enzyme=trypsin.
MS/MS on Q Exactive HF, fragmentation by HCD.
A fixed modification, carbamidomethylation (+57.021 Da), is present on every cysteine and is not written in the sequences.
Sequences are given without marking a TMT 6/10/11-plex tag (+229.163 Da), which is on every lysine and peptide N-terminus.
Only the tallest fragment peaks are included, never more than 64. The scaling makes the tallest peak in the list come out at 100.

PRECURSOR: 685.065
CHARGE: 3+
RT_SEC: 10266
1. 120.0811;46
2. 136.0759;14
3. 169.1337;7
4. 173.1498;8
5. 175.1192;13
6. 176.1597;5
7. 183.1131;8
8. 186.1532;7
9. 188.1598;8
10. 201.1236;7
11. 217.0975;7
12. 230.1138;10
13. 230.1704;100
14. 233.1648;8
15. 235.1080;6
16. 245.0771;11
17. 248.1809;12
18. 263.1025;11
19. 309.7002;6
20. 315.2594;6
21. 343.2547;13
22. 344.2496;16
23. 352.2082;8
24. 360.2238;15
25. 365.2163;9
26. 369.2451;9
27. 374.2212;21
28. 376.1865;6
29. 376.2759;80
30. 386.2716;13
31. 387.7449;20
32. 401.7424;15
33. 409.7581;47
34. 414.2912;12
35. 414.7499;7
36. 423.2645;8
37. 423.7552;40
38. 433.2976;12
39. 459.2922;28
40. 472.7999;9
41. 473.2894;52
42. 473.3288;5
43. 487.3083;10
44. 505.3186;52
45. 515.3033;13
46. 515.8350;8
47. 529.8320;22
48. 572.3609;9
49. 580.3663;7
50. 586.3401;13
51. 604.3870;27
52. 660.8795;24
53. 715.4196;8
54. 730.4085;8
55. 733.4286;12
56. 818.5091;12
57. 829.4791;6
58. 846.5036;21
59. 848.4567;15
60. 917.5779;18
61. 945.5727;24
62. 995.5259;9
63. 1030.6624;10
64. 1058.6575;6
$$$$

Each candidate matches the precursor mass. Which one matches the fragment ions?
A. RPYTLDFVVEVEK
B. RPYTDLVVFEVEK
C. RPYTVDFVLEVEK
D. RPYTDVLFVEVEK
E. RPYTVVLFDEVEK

Answer: E, RPYTVVLFDEVEK. Ion matches (b and y): 7 for A, 7 for B, 11 for C, 7 for D and 15 for E.

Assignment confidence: near certain
Annotation:
  120.08 F immonium
  136.08 Y immonium
  183.11 int. TV-H2O
  201.12 int. TV
  230.17 tag ion
  235.11 int. FD-CO
  245.08 int. DE
  263.10 int. FD
  365.22 b(4)-H2O++
  374.22 b(4)++
  376.19 int. LFD
  376.28 y(1)
  386.27 b(1)
  414.75 b(5)-H2O++
  423.76 b(5)++
  473.29 b(6)++
  487.31 y(2)-H2O
  505.32 y(2)
  529.83 b(7)++
  604.39 y(3)
  660.88 b(9)++
  715.42 y(4)-H2O
  730.41 b(4)-NH3
  733.43 y(4)
  818.51 a(5)
  829.48 b(5)-NH3
  846.50 b(5)
  848.46 y(5)
  917.58 a(6)
  945.57 b(6)
  995.53 y(6)
  1030.66 a(7)
  1058.66 b(7)